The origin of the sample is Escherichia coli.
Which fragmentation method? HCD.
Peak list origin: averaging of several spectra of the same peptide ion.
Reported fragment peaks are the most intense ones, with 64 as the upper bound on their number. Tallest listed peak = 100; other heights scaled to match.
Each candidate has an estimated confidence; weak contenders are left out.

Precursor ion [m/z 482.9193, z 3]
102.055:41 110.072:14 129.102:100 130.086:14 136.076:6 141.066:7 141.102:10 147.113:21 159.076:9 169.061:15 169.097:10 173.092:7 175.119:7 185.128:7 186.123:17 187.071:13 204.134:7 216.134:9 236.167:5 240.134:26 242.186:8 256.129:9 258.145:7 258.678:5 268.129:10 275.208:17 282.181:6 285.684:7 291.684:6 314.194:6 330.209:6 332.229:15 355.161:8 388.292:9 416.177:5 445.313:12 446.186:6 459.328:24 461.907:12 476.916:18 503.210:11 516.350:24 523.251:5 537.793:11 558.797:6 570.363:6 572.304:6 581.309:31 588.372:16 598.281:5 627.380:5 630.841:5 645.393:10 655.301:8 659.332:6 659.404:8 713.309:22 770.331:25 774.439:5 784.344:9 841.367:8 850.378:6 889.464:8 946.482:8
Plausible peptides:
  EGVSK(+57.02)DDAEALKK, probability 0.50
  EGVSKD(+57.02)DAEALKK, probability 0.40
  EGVSKDD(+57.02)AEALKK, probability 0.05
Positional isomers that this scan does not fully resolve.
Organism: Escherichia coli
Matched peaks, assuming the first:
- 147.113: y1
- 275.208: y2
- 388.292: y3
- 459.328: y4
- 588.372: y5
- 659.404: y6
- 330.209: y6²⁺
- 774.439: y7
- 889.464: y8
- 537.793: y9²⁺
- 581.309: y10²⁺
- 630.841: y11²⁺
- 187.071: b2
- 129.102: y1-H2O
- 130.086: y1-NH3
- 570.363: y5-H2O
- 285.684: y5-H2O²⁺
- 572.304: y10-H2O²⁺
- 169.061: b2-H2O
- 268.129: b3-H2O
- 355.161: b4-H2O
- 655.301: b6-H2O
- 770.331: b7-H2O
- 841.367: b8-H2O
- 102.055: a1
- 159.076: a2
- 258.145: a3
- 476.916: prec-H2O³⁺
- 185.128: int AL
- 242.186: int LK
- 416.177: int K(+57.02)DD
- 503.210: int SK(+57.02)DD